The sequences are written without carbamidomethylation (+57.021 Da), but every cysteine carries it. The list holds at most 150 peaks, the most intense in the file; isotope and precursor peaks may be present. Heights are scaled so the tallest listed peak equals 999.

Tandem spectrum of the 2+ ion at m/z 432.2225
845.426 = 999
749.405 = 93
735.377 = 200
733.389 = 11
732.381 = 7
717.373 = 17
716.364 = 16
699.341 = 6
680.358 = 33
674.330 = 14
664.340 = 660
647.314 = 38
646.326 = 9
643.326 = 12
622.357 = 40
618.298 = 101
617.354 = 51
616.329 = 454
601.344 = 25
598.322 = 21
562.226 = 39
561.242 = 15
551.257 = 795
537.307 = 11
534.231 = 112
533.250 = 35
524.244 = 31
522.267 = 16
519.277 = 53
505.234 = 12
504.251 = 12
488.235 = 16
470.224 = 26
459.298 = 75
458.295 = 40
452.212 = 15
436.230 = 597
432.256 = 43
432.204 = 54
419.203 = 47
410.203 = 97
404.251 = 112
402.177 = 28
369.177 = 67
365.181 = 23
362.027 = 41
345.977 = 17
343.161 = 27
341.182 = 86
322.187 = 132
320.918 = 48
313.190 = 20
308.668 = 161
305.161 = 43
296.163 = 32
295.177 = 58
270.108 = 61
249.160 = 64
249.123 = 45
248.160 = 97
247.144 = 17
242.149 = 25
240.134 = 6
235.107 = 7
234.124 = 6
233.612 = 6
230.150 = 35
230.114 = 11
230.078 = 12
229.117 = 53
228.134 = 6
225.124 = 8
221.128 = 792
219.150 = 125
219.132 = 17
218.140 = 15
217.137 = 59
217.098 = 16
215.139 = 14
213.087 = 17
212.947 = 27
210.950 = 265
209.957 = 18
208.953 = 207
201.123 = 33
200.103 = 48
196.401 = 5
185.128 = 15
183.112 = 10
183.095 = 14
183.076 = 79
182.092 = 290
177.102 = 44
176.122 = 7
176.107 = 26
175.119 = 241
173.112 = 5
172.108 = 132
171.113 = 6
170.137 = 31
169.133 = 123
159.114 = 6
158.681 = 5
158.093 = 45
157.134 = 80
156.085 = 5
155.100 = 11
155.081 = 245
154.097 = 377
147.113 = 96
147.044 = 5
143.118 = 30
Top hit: QALDNFR
Certainty: near certain
Mass error: +0.8 ppm
Explained intensity: 39%
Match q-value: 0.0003
Stretches of unproven order: none
Peak identities:
y1-17	158.09
a2	172.11
a2 isotope	173.11
y1	175.12
y1 isotope	176.12
b2-18	182.09
b2-17	183.08
b2-18 isotope	183.10
b2	200.10
b3-18	295.18
b3-17	296.16
y2-17	305.16
b3	313.19
y2	322.19
internal LDN	343.16
b4-18	410.20
y3-17	419.20
y3	436.23
b5-18	524.24
y4-18	533.25
y4-17	534.23
y4	551.26
y5-18	646.33
y5-17	647.31
y5	664.34
y6-18	717.37
y6	735.38

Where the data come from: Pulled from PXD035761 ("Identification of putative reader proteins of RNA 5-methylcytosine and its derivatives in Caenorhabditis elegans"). The analysed material came from Caenorhabditis elegans. Recorded for this sample: material: whole worm lysate, RNA bait pulldown; time: gravid adult; medium: NGM plates with E. coli HB101. The digest was prepared with trypsin. Instrument of acquisition: Q Exactive. Fragment peaks have been charge-reduced to 1+ wherever their charge could be determined.